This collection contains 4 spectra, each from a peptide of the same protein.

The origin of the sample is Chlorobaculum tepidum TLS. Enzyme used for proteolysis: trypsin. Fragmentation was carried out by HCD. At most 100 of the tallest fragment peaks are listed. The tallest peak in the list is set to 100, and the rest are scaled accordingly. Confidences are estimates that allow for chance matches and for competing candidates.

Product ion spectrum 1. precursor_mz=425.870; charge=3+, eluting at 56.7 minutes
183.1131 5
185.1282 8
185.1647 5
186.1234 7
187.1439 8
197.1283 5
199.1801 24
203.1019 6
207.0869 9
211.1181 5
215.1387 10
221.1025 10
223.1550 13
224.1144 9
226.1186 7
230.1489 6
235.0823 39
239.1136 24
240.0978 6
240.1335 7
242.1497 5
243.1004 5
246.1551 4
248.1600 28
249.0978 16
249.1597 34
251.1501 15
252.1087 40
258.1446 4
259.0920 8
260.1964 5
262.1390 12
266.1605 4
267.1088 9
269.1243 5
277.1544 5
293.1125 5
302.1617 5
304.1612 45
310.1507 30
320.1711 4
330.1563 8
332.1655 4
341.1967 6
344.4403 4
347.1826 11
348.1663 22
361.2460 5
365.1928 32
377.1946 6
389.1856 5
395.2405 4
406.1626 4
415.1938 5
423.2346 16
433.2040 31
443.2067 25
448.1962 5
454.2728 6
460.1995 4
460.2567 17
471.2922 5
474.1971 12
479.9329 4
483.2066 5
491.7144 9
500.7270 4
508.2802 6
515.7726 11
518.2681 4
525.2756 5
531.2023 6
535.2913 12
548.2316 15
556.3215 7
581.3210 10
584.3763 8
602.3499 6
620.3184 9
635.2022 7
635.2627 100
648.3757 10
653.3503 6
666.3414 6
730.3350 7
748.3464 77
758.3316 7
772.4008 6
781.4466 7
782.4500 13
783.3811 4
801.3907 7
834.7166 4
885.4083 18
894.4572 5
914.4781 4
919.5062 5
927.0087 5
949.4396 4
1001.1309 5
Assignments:
y5: 635.26
y6: 748.35
y2: 304.16
a2: 249.16
internal LNH: 365.19
y3: 433.20
y7(2+): 443.21
y7: 885.41
y4: 548.23
y8-NH3(2+): 491.71
y6-H2O: 730.34
y4-NH3: 531.20
b2: 277.15
y3-H2O: 415.19
Candidate peptides:
- YLNHLSDEER (99%)

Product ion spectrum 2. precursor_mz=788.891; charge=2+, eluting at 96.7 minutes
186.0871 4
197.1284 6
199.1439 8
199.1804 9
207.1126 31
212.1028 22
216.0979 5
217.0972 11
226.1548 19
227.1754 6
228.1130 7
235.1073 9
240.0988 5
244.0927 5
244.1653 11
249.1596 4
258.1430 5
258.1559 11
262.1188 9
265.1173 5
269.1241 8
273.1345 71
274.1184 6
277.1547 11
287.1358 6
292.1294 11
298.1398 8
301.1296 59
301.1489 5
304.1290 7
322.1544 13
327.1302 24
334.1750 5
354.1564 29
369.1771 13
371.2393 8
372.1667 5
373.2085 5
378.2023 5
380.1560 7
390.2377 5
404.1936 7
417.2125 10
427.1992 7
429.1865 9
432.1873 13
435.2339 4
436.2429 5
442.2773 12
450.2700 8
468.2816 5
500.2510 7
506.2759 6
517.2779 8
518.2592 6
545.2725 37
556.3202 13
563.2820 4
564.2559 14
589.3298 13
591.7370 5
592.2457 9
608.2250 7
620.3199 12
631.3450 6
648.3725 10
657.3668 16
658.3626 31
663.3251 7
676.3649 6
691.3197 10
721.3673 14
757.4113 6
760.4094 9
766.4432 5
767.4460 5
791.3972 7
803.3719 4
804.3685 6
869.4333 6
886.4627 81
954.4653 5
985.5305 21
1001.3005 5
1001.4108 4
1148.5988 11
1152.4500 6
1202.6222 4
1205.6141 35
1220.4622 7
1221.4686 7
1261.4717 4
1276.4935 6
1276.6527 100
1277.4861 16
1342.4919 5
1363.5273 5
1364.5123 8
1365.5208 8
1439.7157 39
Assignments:
y12: 1276.65
y8: 886.46
a2: 273.13
b2: 301.13
y13: 1439.72
y11: 1205.61
internal YA-CO: 207.11
b3-H2O: 354.16
y9: 985.53
a5: 564.26
y5: 589.33
internal PAEA: 369.18
internal YAG: 292.13
y10: 1148.60
b6: 691.32
internal GYVP: 417.21
b5: 592.25
internal YA: 235.11
b4: 429.19
internal PAE: 298.14
a6: 663.33
internal VP: 197.13
y2-NH3: 287.14
y8-NH3: 869.43
b3: 372.17
Candidate peptides:
- HYAGYVPAEALTER (99%)

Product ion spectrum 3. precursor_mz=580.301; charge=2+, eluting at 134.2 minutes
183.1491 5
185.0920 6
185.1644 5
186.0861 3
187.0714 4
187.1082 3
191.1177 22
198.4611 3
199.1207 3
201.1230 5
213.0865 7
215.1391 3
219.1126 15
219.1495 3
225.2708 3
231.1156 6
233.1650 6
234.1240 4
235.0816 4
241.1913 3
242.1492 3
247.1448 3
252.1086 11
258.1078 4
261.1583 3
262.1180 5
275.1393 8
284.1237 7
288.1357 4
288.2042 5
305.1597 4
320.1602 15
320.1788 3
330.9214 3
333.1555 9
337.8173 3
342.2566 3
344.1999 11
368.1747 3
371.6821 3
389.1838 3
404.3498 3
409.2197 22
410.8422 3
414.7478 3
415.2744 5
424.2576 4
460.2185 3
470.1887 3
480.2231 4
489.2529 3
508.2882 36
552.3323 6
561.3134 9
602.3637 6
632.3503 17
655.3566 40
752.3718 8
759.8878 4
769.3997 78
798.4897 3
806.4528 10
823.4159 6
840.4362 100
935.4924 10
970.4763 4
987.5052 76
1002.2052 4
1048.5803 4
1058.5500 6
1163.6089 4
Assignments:
y7: 840.44
y6: 769.40
y8: 987.51
y5: 655.36
y4: 508.29
internal AF-CO: 191.12
y3: 409.22
internal AF: 219.11
b3: 320.16
internal FAN: 333.16
y6-NH3: 752.37
y9: 1058.55
y7-NH3: 823.42
internal NF: 262.12
y2-NH3: 305.16
internal FANF: 480.22
internal NF-CO: 234.12
y8-NH3: 970.48
internal AN: 186.09
internal FV: 247.14
internal FV-CO: 219.15
internal VS: 187.11
Candidate peptides:
- TAFANFVSFR (99%)

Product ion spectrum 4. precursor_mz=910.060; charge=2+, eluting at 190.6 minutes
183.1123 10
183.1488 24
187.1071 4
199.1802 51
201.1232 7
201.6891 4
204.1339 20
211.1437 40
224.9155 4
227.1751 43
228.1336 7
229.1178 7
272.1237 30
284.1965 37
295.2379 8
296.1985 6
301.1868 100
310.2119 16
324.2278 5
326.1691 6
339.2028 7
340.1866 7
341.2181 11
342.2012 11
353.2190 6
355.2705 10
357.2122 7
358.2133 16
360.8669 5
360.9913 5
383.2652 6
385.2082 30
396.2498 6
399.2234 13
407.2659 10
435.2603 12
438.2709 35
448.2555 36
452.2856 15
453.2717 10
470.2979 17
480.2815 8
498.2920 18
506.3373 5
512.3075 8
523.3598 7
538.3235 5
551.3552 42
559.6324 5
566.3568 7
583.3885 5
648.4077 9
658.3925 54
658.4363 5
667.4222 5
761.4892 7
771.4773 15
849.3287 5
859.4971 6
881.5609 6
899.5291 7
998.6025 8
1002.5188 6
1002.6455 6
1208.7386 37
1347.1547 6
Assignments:
y3: 301.19
y6: 658.39
a2: 199.18
b2: 227.18
internal PLVQL: 551.36
internal LP: 211.14
b3: 284.20
y11: 1208.74
y4: 448.26
internal PLVQ: 438.27
internal GVD: 272.12
internal LGVD: 385.21
internal LP-CO: 183.15
y2: 204.13
b5: 498.29
a5: 470.30
internal PIF: 358.21
internal PLV: 310.21
internal QLPI: 452.29
y7: 771.48
internal LVQ: 341.22
a4: 355.27
internal PLVQLP: 648.41
y9: 998.60
b5-H2O: 480.28
y8: 899.53
internal VQ: 228.13
internal DL-CO: 201.12
internal QLP: 339.20
internal DL: 229.12
internal DLP: 326.17
b4: 383.27
internal LPL: 324.23
y2-NH3: 187.11
Candidate peptides:
- LLGVDLPLVQLPIFPGK (99%)

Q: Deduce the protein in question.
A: HPr kinase/phosphorylase (hprK, Q8KBZ7).

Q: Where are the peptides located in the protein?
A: YLNHLSDEER (77-86), TAFANFVSFR (88-97), LLGVDLPLVQLPIFPGK (269-285), HYAGYVPAEALTER (302-315).

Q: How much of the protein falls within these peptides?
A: Of 342 residues, they cover 51 (15%).